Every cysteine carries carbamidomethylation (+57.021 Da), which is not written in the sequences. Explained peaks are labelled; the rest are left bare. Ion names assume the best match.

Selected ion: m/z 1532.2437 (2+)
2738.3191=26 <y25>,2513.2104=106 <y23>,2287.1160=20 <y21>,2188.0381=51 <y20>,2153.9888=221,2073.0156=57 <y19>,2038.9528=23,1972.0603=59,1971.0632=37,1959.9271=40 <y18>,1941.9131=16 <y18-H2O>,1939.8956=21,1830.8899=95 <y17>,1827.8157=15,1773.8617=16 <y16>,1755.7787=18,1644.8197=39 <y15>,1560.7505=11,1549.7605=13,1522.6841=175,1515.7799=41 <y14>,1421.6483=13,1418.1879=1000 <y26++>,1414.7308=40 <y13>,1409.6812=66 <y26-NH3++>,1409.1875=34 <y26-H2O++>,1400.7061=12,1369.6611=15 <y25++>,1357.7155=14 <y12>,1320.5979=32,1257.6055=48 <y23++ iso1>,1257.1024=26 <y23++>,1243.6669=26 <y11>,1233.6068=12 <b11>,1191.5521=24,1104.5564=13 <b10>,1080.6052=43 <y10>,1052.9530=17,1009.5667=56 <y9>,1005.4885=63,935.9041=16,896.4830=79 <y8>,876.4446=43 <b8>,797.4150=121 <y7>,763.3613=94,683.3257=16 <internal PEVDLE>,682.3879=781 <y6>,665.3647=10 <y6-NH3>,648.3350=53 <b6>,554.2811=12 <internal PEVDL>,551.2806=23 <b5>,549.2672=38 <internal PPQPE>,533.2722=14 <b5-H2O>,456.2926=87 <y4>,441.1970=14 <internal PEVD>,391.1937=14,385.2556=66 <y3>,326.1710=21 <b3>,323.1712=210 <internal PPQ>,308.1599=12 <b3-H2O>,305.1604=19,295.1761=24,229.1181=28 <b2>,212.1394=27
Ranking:
1. EVPPQPEVDLEGEETGNYAIVDPEAPLR (confidence 0.99)
Modifications: none
Elemental formula: C134H207N33O49
Monoisotopic mass: 3062.4720 Da
Mass error: +0.3 ppm
Backbone bonds with an ion: 22 of 27
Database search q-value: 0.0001
Measured neutral mass: 3062.473 Da
Order taken from the database: E1-V2, P4-Q5, P23-E24, P26-R28

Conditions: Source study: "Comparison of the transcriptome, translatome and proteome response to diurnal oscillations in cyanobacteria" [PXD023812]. The sample analysed here came from Synechocystis sp. PCC 6803 substr. GT-I. Sample conditions: strain: PCC 6803 substrain GT-I; material: cells; medium: BG-11; setting: turbidostat photobioreactor, artificial day-night light regime, 7% CO2. The enzyme used for digestion was trypsin. The instrument in this experiment was Q Exactive HF; ions were fragmented by HCD.